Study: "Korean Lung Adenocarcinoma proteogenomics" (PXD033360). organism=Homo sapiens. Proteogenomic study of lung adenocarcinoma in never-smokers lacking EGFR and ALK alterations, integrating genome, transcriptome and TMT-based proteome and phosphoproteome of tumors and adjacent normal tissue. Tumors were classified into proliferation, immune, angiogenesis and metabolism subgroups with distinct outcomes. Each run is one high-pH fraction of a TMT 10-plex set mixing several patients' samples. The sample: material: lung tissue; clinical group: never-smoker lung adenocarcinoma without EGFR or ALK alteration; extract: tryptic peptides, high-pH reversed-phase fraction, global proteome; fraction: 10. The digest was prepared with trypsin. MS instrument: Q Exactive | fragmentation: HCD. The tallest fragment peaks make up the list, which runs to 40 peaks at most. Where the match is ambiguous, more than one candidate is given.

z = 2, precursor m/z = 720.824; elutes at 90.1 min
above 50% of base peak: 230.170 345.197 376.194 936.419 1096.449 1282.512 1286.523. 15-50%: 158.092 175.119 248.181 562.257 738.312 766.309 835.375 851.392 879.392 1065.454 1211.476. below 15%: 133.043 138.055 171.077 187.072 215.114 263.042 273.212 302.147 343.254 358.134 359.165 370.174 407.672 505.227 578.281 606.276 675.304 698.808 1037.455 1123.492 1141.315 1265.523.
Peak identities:
175.119 → y1
376.194 → y4
562.257 → y6
835.375 → y8
1096.449 → y10
345.197 → b1
505.227 → b2
606.276 → b3
766.309 → b4
879.392 → b5
936.419 → b6
1065.454 → b7
158.092 → y1-NH3
215.114 → y2-NH3
302.147 → y3-NH3
359.165 → y4-NH3
578.281 → a3
738.312 → a4
851.392 → a5
1037.455 → a7
187.072 → internal GE
133.043 → imm C(cam)
230.170 → whole tag
Candidates, best first: {"[+229.1629]-DC[+57.0215]TC[+57.0215]LGEGSGR": 0.99}
Molecular formula: C52[13C]4H94N17[15N]O22S2
Share of listed intensity explained: 69%
Bonds covered: 8 of 10
Protein: Fibronectin (FN1, P02751)
Residues: 212-222
Species: Homo sapiens
Residues whose order the peaks leave open: G8-G10